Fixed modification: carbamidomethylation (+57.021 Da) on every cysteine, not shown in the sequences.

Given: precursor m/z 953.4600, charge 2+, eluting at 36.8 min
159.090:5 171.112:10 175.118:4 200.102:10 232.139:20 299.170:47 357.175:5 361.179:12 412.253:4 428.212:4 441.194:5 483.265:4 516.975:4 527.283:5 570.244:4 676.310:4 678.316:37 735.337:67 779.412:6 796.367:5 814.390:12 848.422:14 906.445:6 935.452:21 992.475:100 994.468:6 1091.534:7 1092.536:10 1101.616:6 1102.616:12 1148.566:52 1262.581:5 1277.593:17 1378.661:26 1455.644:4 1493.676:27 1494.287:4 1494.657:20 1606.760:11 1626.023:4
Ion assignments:
mz,ion
175.118,y_1 +R
232.139,y_2 +G
361.179,y_3 +E
678.316,y_6 +PGY
735.337,y_7 +G
848.422,y_8 +L
935.452,y_9 +S
992.475,y_10 +G
1091.534,y_11 +V
1148.566,y_12 +G
1277.593,y_13 +E
1378.661,y_14 +T
1493.676,y_15 +D
1606.760,y_16 +L
171.112,b_2 +VA
299.170,b_3 +Q
412.253,b_4 +L
527.283,b_5 +D
814.390,b_8 +TEG
200.102,internal AQ
357.175,internal QLD
428.212,internal AQLD
1092.536,y_11 isotope
Rank 1: VAQLDTEGVGSLGPGYEGR with an M+1 precursor
How sure: 90%
Mods: none
Chemical formula: C81H129N23O30
Monoisotopic mass: 1903.9276 Da
Intensity explained: 84%
Bonds covered: 15 of 18
From protein: Immunoglobulin superfamily member 8 (IGSF8, Q969P0)
Residues: 359-377
Neutral mass: 1904.905 Da (M+1 peak)
Residues the ladder does not order: V1-A2, P14-Y16

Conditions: Derived from Homo sapiens. The spectra were recorded with HCD fragmentation.